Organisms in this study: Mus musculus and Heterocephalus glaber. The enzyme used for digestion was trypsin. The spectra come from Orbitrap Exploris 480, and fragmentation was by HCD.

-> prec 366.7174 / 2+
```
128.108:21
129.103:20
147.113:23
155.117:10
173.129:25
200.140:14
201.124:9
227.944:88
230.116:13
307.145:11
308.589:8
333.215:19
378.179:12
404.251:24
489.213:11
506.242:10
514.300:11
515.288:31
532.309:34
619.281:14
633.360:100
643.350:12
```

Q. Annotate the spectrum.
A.
| m/z | ion |
|---|---|
| 129.10 | y1-18 |
| 147.11 | y1 |
| 173.13 | a2 |
| 201.12 | b2 |
| 230.12 | internal-TQ |
| 333.22 | y3 |
| 404.25 | y4 |
| 514.30 | y5-18 |
| 515.29 | y5-17 |
| 532.31 | y5 |
| 633.36 | y6 |

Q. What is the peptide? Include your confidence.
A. VTQASVK (confidence 0.99)